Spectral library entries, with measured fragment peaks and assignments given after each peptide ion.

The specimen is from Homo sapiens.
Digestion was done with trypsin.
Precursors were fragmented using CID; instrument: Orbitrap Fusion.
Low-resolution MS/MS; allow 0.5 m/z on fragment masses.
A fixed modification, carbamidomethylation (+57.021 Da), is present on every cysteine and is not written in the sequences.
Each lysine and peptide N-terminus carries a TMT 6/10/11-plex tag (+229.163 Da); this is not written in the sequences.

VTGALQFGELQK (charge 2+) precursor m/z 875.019
376.2,46 <y1>
430.2,22 <b2>
487.3,28 <b3>
617.4,33 <y3>
671.4,24 <b5>
725.4,23
766.2,30
776.9,22
799.4,78 <b6>
802.0,40
803.3,61 <y5>
804.4,27 <y5 iso1>
829.7,32
843.2,43
848.7,28
850.2,25
854.3,35
855.5,42
856.5,26
857.2,24
859.8,23
861.5,38
863.2,60
865.2,31
901.4,24
916.3,34
938.5,22
950.6,100 <y6>
962.4,24
993.0,25
1003.3,22
1078.6,40 <y7>
1132.7,49 <b9>
1191.6,30 <y8>
1245.6,27 <b10>
1263.0,22
1420.8,69 <y11>
1591.0,25
1591.9,33
1592.9,30
Chance of being right: 0.99

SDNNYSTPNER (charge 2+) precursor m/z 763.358
432.3,52 <b2>
481.3,12
498.2,18 <y4-NH3>
501.6,14
515.2,28 <y4>
534.3,21
591.5,13
616.3,13 <y5>
629.5,15
660.3,19 <b4>
685.3,13 <y6-H2O>
699.3,41
703.4,14 <y6>
709.8,13
722.5,17
728.0,25
730.6,17
731.5,44
733.4,15
738.5,13
741.5,60
742.4,12
745.4,55
746.4,25
748.3,13
749.5,32
754.2,42 <p-H2O^2>
754.9,100
823.4,27 <b5>
910.4,17 <b6>
993.5,20 <b7-H2O>
1011.5,31 <b7>
1012.4,12 <b7 iso1>
1094.5,52 <y9>
1095.5,16 <y9 iso1>
1296.5,12
1351.6,17 <b10>
1352.6,12 <b10 iso1>
1368.6,39
1369.6,17
Chance of being right: 0.99

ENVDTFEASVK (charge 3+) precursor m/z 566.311
375.5,6
376.3,100 <y1>
377.3,13 <y1 iso1>
427.3,4
443.2,4
457.4,5
459.4,7
468.4,5
473.6,4
474.4,4
475.3,14 <y2>
489.3,5
490.3,5
523.9,5
532.8,22 <b7^2>
543.6,6
548.3,7
549.4,4
554.3,9 <b3-H2O or y8-H2O^2>
556.8,4
557.9,8
560.3,11 <p-H2O^3>
561.2,6
562.4,5
597.8,5
603.0,15 <b9-H2O^2>
603.9,7
611.9,19 <b9^2>
612.9,4
633.4,8 <y4>
643.4,4
651.7,4
652.3,73 <b10-H2O^2>
652.9,43
661.5,26
689.6,5
755.5,6
756.4,4
788.5,7 <b5>
789.4,4 <b5 iso1>
Chance of being right: 0.99

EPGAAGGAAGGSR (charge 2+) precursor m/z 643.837
230.2,19
331.2,27 <a1>
359.2,54 <b1>
360.2,8 <b1 iso1>
376.3,4 <y4>
424.4,4
425.1,4
425.9,10
464.8,6 <y12^2>
488.3,6
584.3,7 <b4>
585.4,8
586.4,5
590.1,7
590.9,5
594.5,14
603.6,4
611.5,31
612.4,6
619.8,4
623.1,4
624.2,4
625.3,20
626.3,30
627.4,6
632.4,8 <y8>
634.9,31 <p-H2O^2>
635.9,6
655.3,4 <b5>
703.4,6 <y9>
840.4,4 <b8>
911.5,5
928.5,100 <y12>
929.5,34 <y12 iso1>
1057.5,6
1112.6,4 <b12>
1129.6,10
1130.6,7
1131.6,9
1132.5,5
Chance of being right: 0.99